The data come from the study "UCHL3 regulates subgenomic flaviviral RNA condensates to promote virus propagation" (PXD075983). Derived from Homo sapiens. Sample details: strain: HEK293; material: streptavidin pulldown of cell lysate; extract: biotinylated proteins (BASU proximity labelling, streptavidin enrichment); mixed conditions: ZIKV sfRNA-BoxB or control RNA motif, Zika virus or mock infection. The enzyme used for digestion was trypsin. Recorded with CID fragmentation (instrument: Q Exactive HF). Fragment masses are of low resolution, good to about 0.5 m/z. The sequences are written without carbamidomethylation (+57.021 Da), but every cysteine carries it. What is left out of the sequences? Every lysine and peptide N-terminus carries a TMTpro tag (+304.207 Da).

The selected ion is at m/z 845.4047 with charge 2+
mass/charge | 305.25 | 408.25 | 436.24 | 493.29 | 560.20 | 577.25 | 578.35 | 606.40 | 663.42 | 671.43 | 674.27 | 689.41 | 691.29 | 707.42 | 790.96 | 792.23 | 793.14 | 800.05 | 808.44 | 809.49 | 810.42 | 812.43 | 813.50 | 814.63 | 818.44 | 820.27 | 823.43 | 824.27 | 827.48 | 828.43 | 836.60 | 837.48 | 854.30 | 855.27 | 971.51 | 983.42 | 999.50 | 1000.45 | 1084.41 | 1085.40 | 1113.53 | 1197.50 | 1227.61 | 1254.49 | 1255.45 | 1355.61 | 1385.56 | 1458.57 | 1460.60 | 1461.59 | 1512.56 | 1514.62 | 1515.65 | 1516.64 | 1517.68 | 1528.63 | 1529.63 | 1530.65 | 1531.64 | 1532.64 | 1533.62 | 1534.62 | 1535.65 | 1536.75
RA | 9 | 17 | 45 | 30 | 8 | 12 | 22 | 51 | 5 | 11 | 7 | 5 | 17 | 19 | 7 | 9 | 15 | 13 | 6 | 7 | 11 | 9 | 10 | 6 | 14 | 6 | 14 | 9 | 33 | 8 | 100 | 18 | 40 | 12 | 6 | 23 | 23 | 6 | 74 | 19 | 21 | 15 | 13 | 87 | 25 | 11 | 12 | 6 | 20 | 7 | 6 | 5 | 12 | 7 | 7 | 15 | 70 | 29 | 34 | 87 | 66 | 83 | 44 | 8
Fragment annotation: y4+ at 577.25 | y5+ +N at 691.29 | y6+ +Y at 854.30 | y7+ +E at 983.42 | y8+ +T at 1084.41 | y9+ +I at 1197.50 | y10+ +G at 1254.49 | b1+ +M at 436.24 | b2+ +G at 493.29 | b3+ +I at 606.40 | b4+ +T at 707.42 | b6+ +EY at 999.50 | b7+ +N at 1113.53 | b8+ +N at 1227.61 | b9+ +Q at 1355.61 | b10+ +C at 1515.65 | y4-NH3+ at 560.20 | y5-NH3+ at 674.27 | b4-H2O+ at 689.41 | b5-H2O+ at 818.44 | a1+ at 408.25 | a3+ at 578.35 | a5+ at 808.44 | a6+ at 971.51 | precursor-H2O++ at 836.60 | y6+ isotope at 855.27 | b6+ isotope at 1000.45 | y8+ isotope at 1085.40 | y10+ isotope at 1255.45 | b10+ isotope at 1516.64
Likeliest peptide: MGITEYNNQCR
Assignment confidence: 0.99
Could also be: -
Modifications: only the fixed ones | Error: +0.8 ppm | Backbone bonds with an ion: 10 of 10 | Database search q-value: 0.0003 | Source protein: Isoleucine--tRNA ligase, cytoplasmic (IARS1, P41252) | Taxon: Homo sapiens | Precursor neutral mass: 1688.795 Da